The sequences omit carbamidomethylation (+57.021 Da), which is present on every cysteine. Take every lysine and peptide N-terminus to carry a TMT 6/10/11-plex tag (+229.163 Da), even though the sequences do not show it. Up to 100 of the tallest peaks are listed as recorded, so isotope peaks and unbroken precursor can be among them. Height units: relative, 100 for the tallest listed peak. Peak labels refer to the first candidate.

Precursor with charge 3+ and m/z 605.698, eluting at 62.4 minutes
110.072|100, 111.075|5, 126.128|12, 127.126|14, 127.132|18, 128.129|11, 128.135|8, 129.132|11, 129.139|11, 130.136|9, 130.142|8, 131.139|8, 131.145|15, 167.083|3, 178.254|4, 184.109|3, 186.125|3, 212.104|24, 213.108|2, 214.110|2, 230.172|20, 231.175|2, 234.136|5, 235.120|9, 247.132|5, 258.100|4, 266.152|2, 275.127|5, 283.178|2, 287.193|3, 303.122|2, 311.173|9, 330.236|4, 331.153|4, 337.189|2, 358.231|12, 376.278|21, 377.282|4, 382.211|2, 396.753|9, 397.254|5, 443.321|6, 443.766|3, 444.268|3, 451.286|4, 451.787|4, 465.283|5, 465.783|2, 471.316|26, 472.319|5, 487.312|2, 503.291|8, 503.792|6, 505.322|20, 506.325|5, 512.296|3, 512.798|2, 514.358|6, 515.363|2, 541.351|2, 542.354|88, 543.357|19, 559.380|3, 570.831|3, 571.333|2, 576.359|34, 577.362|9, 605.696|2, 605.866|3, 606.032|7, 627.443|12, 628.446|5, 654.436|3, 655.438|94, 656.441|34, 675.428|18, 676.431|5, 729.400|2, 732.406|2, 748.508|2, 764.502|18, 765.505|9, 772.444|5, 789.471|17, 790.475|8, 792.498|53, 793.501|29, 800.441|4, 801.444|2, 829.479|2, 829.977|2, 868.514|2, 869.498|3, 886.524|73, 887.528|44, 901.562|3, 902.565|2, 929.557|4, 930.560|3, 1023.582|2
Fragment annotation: 376.278 y1+ +K; 505.322 y2+ +E; 576.359 y3+ +A; 675.428 y4+ +V; 789.471 y5+ +N; 886.524 y6+ +P; 443.766 y6++; 1023.582 y7+ +H; 512.296 y7++; 287.193 b1+ +G; 358.231 b2+ +A; 471.316 b3+ +I; 542.354 b4+ +A; 655.438 b5+ +I; 792.498 b6+ +H; 396.753 b6++; 929.557 b7+ +H; 465.283 b7++; 570.831 b9++ +PN; 487.312 y2-H2O+; 772.444 y5-NH3+; 868.514 y6-H2O+; 869.498 y6-NH3+; 503.291 y7-H2O++; 330.236 a2+; 443.321 a3+; 514.358 a4+; 627.443 a5+; 764.502 a6+; 901.562 a7+; 605.696 parent+++; 184.109 internal-PN-CO; 212.104 internal-PN; 235.120 internal-HP; 247.132 internal-HH-CO; 275.127 internal-HH; 311.173 internal-PNV; 382.211 internal-PNVA; 110.072 imm. H; 230.172 intact tag; 126.128 reporter ion; 127.126 reporter ion; 127.132 reporter ion; 128.129 reporter ion; 128.135 reporter ion; 129.132 reporter ion; 129.139 reporter ion; 130.136 reporter ion; 130.142 reporter ion; 131.139 reporter ion; 131.145 reporter ion; 111.075 imm. H M+1; 213.108 internal-PN M+1; 231.175 intact tag M+1; 377.282 y1+ M+1; 397.254 b6++ M+1; 444.268 y6++ M+1; 465.783 b7++ M+1; 472.319 b3+ M+1; 503.792 y7-H2O++ M+1; 506.325 y2+ M+1; 512.798 y7++ M+1; 515.363 a4+ M+1; 543.357 b4+ M+1; 571.333 b9++ M+1; 577.362 y3+ M+1; 628.446 a5+ M+1; 656.441 b5+ M+1; 676.431 y4+ M+1; 765.505 a6+ M+1; 790.475 y5+ M+1; 793.501 b6+ M+1; 887.528 y6+ M+1; 902.565 a7+ M+1; 930.560 b7+ M+1
Proposed peptide: GAIAIHHPNVAEK 99%
Modified residues: only the fixed ones; Formula: C76[13C]8H137N21[15N]2O21; Monoisotopic mass: 1814.0568 Da; Bonds covered: 12 of 12; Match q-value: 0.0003; Neutral mass: 1814.072 Da

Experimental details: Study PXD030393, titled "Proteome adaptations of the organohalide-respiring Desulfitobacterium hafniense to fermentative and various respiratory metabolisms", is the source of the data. Source organism: Desulfitobacterium hafniense DCB-2. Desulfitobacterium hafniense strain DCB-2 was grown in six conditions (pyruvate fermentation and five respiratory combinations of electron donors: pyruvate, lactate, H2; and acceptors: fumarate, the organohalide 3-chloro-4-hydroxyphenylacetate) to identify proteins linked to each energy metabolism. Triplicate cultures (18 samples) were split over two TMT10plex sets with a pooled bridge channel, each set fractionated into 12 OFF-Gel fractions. Recorded for this sample: strain: DCB-2; material: cells; extract: OFF-Gel peptide fraction; fraction: 10. Protein cleavage by trypsin. Peptides were fragmented with HCD and the spectra were recorded on Orbitrap Fusion Lumos.